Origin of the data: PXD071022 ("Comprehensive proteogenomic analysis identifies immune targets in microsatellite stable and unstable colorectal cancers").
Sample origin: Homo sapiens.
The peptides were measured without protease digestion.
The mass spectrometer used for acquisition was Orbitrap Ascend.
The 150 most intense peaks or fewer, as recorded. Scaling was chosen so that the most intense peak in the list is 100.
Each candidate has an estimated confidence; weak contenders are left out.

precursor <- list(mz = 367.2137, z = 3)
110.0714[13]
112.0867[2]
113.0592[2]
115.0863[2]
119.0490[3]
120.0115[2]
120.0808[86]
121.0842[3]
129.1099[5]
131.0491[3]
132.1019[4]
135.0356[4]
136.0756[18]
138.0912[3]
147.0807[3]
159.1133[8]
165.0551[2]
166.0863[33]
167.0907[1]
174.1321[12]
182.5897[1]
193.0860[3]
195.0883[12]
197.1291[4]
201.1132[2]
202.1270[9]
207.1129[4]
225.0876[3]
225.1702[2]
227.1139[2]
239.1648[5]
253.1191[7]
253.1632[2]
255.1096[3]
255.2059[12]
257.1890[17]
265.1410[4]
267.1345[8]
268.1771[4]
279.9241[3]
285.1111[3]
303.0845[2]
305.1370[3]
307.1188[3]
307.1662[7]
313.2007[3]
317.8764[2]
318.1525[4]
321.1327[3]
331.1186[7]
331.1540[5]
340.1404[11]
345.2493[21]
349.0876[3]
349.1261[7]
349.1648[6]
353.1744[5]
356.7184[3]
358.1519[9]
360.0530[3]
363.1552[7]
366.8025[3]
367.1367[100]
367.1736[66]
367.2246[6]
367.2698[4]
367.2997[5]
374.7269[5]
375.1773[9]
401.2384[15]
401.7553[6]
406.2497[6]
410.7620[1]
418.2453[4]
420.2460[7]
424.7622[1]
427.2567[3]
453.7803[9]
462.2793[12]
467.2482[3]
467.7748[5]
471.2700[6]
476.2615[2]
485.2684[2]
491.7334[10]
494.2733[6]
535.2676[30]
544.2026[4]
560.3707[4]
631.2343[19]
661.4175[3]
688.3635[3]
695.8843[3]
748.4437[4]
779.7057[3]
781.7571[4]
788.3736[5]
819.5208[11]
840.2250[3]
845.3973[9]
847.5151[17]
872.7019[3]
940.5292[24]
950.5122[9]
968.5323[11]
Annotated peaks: 112.0867 immonium R-17; 120.0808 immonium F; 121.0842 immonium F iso1; 166.0863 y(1); 167.0907 y(1) iso1; 253.1191 y(2); 268.1771 b(2)-17; 374.7269 b(6)^2; 467.7748 b(8)^2; 560.3707 b(4); 661.4175 b(5); 748.4437 b(6); 819.5208 a(7); 847.5151 b(7)
ID: RKFKTSVSF, almost certain
Elemental formula: C51H82N14O13
Theoretical neutral mass: 1098.6186 Da
Error: +0.6 ppm
Explained intensity: 20%
Bonds covered: 5 of 8
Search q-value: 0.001
From protein: EF-hand calcium-binding domain-containing protein 7 (EFCAB7, A8K855)
Neutral mass: 1098.619 Da
Residues the ladder does not order: R1-K4